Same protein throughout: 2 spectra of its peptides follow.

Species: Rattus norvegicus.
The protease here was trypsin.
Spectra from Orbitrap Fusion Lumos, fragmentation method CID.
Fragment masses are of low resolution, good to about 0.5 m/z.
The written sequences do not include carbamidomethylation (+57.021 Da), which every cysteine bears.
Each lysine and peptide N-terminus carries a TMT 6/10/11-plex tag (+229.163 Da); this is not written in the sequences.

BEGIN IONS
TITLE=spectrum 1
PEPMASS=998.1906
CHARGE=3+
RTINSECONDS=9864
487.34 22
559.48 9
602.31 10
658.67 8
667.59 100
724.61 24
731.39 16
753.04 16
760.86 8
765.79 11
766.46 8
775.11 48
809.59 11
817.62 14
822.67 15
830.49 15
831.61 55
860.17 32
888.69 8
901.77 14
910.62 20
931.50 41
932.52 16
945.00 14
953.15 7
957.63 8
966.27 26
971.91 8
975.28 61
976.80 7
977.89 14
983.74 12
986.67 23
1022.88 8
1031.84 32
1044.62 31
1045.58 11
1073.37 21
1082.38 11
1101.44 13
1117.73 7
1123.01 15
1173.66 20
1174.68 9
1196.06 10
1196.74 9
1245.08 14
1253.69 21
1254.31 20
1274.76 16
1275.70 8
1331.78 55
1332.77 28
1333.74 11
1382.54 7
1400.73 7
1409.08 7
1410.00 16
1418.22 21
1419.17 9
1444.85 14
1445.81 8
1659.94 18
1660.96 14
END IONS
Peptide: TEKWNTDNTLGTEITVEDQLAR, 0.99
Peak annotations: 667.59 -> b7^2, 975.28 -> b13^2, 1331.78 -> y21^2 or y12, 831.61 -> b10^2, 775.11 -> b9^2, 931.50 -> y8, 860.17 -> b11^2, 1031.84 -> b14^2, 1044.62 -> y9, 966.27 -> b13-18^2, 724.61 -> b8^2, 986.67 -> y18-18^2 or b4-17, 487.34 -> y4, 1253.69 -> b18^2, 910.62 -> b12^2, 1173.66 -> y10, 1659.94 -> y15, 731.39 -> y6, 1274.76 -> y11, 1410.00 -> b21^2, 932.52 -> y8 M+1, 830.49 -> y7, 1660.96 -> y15 M+1, 1444.85 -> y13, 817.62 -> b3, 901.77 -> b12-18^2, 1082.38 -> b15^2, 1045.58 -> y9 M+1, 602.31 -> y5, 1196.06 -> b17^2, 1174.68 -> y10 M+1, 559.48 -> b5^2, 1445.81 -> y13 M+1, 1275.70 -> y11 M+1, 1117.73 -> b5, 1400.73 -> b21-18^2

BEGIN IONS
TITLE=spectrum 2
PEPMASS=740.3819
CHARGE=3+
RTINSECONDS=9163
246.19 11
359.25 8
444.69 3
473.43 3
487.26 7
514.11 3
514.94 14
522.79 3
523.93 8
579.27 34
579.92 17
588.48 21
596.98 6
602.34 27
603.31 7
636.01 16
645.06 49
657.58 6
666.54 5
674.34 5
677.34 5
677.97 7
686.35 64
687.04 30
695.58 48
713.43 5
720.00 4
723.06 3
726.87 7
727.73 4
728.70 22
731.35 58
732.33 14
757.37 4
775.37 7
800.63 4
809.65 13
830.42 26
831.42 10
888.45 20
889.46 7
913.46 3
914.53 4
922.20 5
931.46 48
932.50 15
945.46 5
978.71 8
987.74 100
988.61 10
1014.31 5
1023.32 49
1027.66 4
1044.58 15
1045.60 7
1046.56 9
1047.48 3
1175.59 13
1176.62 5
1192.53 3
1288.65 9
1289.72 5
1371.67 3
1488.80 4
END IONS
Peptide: NTDNTLGTEITVEDQLAR, 0.99
Peak annotations: 987.74 -> b16^2, 686.35 -> b11-18^2, 731.35 -> y6, 1023.32 -> b17^2, 645.06 -> b10^2, 931.46 -> y8, 695.58 -> b11^2, 579.27 -> b9-18^2, 602.34 -> y5, 830.42 -> y7, 588.48 -> b9^2, 888.45 -> b6, 636.01 -> b10-18^2, 932.50 -> y8 M+1, 1044.58 -> y9, 732.33 -> y6 M+1, 809.65 -> b13^2, 1175.59 -> b9, 246.19 -> y2, 831.42 -> y7 M+1, 1288.65 -> b10, 1046.56 -> b8, 523.93 -> b8^2, 978.71 -> b16-18^2, 359.25 -> y3, 603.31 -> y5 M+1, 775.37 -> b5, 1045.60 -> y9 M+1, 889.46 -> b6 M+1, 487.26 -> y4, 1176.62 -> b9 M+1, 945.46 -> b7, 713.43 -> y6-18, 1289.72 -> b10 M+1, 666.54 -> y12^2, 674.34 -> b4, 914.53 -> y8-17, 1488.80 -> b12, 757.37 -> b5-18, 1371.67 -> b11-18, 522.79 -> y9^2, 1047.48 -> b8 M+1, 913.46 -> y8-18, 723.06 -> y13^2

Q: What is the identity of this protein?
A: Non-selective voltage-gated ion channel VDAC1 (Vdac1, Q9Z2L0).

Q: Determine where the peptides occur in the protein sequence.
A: TEKWNTDNTLGTEITVEDQLAR (72-93), NTDNTLGTEITVEDQLAR (76-93).

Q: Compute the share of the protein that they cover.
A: The coverage comes to 22 of 283 residues, or 8%.